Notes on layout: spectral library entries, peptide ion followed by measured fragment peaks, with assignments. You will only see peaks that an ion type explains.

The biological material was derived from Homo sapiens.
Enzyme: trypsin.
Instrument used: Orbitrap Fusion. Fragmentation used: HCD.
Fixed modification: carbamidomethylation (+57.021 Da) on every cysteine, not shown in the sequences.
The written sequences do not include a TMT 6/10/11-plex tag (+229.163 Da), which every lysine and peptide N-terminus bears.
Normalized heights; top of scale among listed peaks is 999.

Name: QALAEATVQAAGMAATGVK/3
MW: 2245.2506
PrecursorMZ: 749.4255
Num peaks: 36
101.071 75 Q immonium
200.103 135 int QA
228.134 138 int VQ
230.170 244 tag ion
260.106 66 int AGM
271.140 91 int QAA
299.172 54 int VQA
328.161 112 int QAAG
329.183 53 int TVQ
376.276 824 y1
475.344 374 y2
532.366 999 y3
542.350 187 b3
613.388 275 b4
633.414 818 y4
658.362 88 y12-NH3 2+
686.439 82 y5-H2O
704.451 740 y5
742.431 392 b5
757.479 81 y6-H2O
775.489 546 y6
813.468 483 b6
896.505 570 b7-H2O
906.529 131 y7
914.515 746 b7
945.541 71 y8-H2O
963.551 477 y8
995.574 357 b8-H2O
1013.584 409 b8
1034.585 195 y9
1105.629 127 y10
1141.645 164 b9
1212.680 100 b10
1233.684 82 y11
1283.715 55 b11
1340.738 70 b12
How sure: 99%

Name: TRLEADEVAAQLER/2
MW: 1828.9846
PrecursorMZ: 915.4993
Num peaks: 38
158.092 23 y1-NH3
175.119 217 y1
200.102 19 int AQ
230.170 76 tag ion
287.134 27 y2-NH3
304.160 21 y2
400.219 23 y3-NH3
487.318 49 b2
607.832 52 b9 2+
616.343 20 y5
643.350 64 b10 2+
707.382 105 b11 2+
712.418 32 b4-NH3
729.447 69 b4
763.923 20 b12 2+
786.446 62 y7
800.483 22 b5
828.440 58 b13 2+
897.490 46 b6-H2O
898.482 113 b6-NH3
906.494 131 parent-H2O 2+
906.988 999 parent-NH3 2+
1027.522 31 b7-NH3
1030.521 21 y9
1044.549 62 b7
1101.554 91 y10
1126.594 29 b8-NH3
1143.618 32 b8
1214.657 48 b9
1230.597 21 y11
1231.602 27 y11 isotope
1257.701 27 a10
1285.690 46 b10
1343.675 91 y12
1413.752 37 b11
1526.824 21 b12
1627.887 43 a13
1655.877 130 b13
How sure: 99%

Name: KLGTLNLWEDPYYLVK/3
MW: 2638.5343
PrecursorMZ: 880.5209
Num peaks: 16
230.170 178 tag ion
376.275 308 y1
475.344 202 y2
543.358 287 b6 2+
588.429 210 y3
599.900 286 b7 2+
692.944 76 b8 2+
751.494 132 y4
757.464 96 b9 2+
814.976 366 b10 2+
874.840 999 parent-NH3 3+
1011.611 373 y6
1126.645 111 y7
1198.785 102 b7
1255.674 74 y8
1628.932 67 b10
How sure: 99%